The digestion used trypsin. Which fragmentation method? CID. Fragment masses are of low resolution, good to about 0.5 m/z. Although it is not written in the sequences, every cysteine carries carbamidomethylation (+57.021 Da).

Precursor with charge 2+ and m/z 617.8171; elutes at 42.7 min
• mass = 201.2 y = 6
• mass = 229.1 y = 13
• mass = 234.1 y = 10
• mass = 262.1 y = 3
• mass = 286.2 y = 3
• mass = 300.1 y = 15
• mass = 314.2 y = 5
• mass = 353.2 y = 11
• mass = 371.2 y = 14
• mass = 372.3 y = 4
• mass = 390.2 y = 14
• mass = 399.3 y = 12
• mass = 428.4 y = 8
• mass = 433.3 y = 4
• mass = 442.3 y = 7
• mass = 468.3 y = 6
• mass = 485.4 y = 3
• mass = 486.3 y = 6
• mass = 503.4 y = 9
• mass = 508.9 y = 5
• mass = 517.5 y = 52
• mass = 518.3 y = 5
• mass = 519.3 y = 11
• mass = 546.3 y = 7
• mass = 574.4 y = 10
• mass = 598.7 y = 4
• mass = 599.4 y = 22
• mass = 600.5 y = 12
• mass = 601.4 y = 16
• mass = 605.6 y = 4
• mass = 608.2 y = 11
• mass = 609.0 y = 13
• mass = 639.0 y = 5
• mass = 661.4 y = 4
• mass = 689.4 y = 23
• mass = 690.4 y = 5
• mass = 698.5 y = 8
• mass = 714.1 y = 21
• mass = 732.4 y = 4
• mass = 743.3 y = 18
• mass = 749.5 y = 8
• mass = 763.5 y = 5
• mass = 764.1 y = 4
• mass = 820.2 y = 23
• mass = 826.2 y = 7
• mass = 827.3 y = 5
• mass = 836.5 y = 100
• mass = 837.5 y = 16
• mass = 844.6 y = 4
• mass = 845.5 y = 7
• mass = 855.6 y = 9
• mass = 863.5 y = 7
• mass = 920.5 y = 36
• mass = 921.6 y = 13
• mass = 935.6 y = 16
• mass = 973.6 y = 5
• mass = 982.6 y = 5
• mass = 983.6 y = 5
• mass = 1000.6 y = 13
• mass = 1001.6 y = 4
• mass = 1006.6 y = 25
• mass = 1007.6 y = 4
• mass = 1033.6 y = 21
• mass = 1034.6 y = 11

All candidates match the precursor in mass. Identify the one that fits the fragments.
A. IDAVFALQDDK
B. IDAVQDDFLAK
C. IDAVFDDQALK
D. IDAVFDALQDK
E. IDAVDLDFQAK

Final answer: D, IDAVFDALQDK. The matched b and y ions number 12 for A, 8 for B, 12 for C, 17 for D and 9 for E.

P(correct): 0.99
Assigned peaks: 262.1: y2; 390.2: y3; 503.4: y4; 574.4: y5; 689.4: y6; 836.5: y7; 935.6: y8; 468.3: y8(2+); 1006.6: y9; 229.1: b2; 300.1: b3; 399.3: b4; 546.3: b5; 661.4: b6; 732.4: b7; 845.5: b8; 973.6: b9; 485.4: y4-18; 486.3: y4-17; 201.2: a2; 371.2: a4; 609.0: p-18(2+); 690.4: y6 13C; 837.5: y7 13C; 1007.6: y9 13C